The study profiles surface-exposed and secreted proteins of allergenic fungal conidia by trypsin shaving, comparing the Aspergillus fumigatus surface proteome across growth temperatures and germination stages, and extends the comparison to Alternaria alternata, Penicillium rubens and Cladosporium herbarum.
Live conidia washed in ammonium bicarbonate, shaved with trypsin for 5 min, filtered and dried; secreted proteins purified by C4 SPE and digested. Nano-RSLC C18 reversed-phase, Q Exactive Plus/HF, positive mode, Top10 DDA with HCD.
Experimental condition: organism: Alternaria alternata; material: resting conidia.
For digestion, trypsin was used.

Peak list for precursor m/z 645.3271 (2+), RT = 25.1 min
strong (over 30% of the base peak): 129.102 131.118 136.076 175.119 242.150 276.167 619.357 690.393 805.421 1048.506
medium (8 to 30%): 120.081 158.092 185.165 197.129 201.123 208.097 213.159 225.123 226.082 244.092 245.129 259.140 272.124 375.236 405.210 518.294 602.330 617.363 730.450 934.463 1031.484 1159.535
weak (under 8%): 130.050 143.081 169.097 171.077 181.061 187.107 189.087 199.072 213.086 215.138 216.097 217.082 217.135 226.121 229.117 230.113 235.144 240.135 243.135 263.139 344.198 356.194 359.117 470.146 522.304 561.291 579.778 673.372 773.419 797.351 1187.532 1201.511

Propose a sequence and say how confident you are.
LQNEDAPFVTR
Certainty: confident
Also possible: none close

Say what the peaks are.
imm F 120.081; y1-NH3 158.092; internal AP 169.097; y1 175.119; internal VT 201.123; internal NE-CO 216.097; internal PF-CO 217.135; b2-NH3 225.123; internal NE-H2O 226.082; b2 242.150; internal NE 244.092; internal PF 245.129; y2-NH3 259.140; y2 276.167; internal PFV 344.198; b3 356.194; y3 375.236; y4 522.304; y10-H2O²⁺ 579.778; y5-NH3 602.330; y5 619.357; y6-NH3 673.372; y6 690.393; y7 805.421; y8 934.463; y9-NH3 1031.484; y9 1048.506; y10-NH3 1159.535

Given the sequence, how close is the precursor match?
Since the calculated m/z is 645.3279, the error works out to -1.2 ppm.

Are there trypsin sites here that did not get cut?
Missed sites: 0.

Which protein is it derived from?
Short-chain dehydrogenase/reductase-like protein SDR (AA0117_g3966, A0A177DJE3, Alternaria alternata), residues 40 to 50.